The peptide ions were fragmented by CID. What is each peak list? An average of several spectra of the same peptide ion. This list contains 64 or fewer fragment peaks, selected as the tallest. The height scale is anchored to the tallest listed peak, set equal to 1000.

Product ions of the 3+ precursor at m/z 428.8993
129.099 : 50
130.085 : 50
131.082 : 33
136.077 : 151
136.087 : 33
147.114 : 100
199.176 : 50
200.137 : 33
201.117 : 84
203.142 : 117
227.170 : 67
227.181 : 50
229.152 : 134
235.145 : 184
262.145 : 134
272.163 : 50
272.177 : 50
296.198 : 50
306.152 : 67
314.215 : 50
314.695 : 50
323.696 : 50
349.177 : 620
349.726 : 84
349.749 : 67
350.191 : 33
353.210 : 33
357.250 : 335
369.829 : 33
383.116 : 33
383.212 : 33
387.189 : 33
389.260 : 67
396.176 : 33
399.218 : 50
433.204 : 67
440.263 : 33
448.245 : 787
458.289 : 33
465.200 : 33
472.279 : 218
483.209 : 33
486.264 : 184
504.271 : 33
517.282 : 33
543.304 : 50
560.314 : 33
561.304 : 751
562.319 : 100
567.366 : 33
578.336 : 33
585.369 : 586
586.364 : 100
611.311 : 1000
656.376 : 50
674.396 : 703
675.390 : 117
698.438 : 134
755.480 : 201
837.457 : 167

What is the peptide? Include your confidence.
KFLDGIYVSDK
Confidence in the match: very strong
Runners-up: none close

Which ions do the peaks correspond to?
130.085 [y1-NH3], 136.077 [Y immonium], 147.114 [y1], 262.145 [y2], 306.152 [y5++], 349.177 [y3], 389.260 [b3], 448.245 [y4], 465.200 [internal YVSD], 543.304 [b5-H2O], 561.304 [b5], 611.311 [y5], 656.376 [b6-H2O], 674.396 [b6], 675.390 [b6 isotope], 837.457 [b7]

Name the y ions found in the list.
y1, y2, y3, y4 and y5.

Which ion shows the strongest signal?
Ion: y5. m/z: 611.311. Corresponds to the last 5 residues (YVSDK), charge 1+.

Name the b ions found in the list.
b3, b5, b6 and b7.